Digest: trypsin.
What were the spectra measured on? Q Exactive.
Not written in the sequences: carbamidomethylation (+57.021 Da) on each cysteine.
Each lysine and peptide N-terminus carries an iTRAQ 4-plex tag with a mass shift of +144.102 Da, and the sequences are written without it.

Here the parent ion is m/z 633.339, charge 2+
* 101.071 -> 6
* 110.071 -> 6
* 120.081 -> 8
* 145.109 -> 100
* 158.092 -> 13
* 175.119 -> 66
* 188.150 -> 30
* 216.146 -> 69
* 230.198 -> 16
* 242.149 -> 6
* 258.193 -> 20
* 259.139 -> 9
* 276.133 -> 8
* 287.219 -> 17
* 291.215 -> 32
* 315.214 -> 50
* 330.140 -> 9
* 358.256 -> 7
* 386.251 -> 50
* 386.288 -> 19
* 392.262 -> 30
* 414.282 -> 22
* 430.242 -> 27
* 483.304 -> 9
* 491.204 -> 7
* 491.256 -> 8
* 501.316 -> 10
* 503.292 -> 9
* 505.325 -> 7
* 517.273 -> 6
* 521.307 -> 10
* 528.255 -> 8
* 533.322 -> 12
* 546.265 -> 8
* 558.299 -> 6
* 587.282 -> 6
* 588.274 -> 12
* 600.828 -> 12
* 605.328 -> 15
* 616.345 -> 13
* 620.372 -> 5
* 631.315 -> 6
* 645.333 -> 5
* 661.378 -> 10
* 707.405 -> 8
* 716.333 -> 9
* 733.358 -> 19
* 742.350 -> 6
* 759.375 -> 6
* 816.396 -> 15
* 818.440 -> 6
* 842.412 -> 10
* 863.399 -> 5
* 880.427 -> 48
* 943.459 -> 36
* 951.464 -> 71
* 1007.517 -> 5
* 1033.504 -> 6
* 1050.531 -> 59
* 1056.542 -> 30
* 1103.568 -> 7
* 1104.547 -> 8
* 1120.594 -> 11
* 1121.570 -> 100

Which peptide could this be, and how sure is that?
AVAFQNSQTR
Certainty: high, 99%

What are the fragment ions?
145.109 -> tag ion; 951.464 -> y8; 216.146 -> b1; 175.119 -> y1; 1050.531 -> y9; 315.214 -> b2; 386.251 -> b3; 880.427 -> y7; 188.150 -> a1; 733.358 -> y6; 287.219 -> a2; 158.092 -> y1-NH3; 533.322 -> b4; 588.274 -> y5-NH3; 661.378 -> b5; 716.333 -> y6-NH3; 330.140 -> internal-QNS; 259.139 -> y2-NH3; 491.256 -> y4; 120.081 -> imm(F); 276.133 -> internal-FQ; 505.325 -> a4; 358.256 -> a3; 1033.504 -> y9-NH3; 101.071 -> imm(Q); 863.399 -> y7-NH3

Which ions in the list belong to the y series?
y1, y4, y6, y7, y8 and y9.

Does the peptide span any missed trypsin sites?
None were missed.